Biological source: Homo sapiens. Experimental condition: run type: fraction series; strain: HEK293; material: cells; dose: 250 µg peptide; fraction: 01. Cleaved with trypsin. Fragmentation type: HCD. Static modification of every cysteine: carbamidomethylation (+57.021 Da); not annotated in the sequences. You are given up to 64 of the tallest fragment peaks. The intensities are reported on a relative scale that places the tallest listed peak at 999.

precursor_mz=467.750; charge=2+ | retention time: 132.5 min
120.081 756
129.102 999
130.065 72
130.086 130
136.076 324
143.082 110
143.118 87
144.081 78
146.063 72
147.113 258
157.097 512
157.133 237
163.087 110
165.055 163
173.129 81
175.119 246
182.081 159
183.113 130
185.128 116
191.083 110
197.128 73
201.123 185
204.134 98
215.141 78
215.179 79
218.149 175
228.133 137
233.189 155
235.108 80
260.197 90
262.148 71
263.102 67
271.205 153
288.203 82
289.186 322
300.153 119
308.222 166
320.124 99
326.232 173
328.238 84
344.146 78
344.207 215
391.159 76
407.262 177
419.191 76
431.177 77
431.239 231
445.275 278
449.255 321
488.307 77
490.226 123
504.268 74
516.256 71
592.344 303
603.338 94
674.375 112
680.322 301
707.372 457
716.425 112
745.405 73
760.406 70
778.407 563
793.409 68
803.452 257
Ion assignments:
147.113	y1 +K
218.149	y2 +A
289.186	y3 +A
445.275	y5 +GV
592.344	y6 +F
707.372	y7 +D
778.407	y8 +A
157.097	b1 +[+43.0058]-L
228.133	b2 +A
490.226	b4 +DF
130.086	y1-NH3
201.123	y2-NH3
129.102	a1
143.082	AA internal
235.108	DF-CO internal
263.102	DF internal
320.124	DFG internal
391.159	ADFG internal
419.191	DFGV internal
120.081	Imm-F
Likeliest peptide: [+43.0058]-LADFGVAAK
Chance of being right: 0.99
Alternative assignments: nothing close
Mods: carbamylation on the N-terminus | Chemical formula: C42H67N11O13 | Calculated monoisotopic mass: 933.4920 Da | Bond coverage: 7 of 8 | Taxon: Homo sapiens | Order taken from the database: G5-V6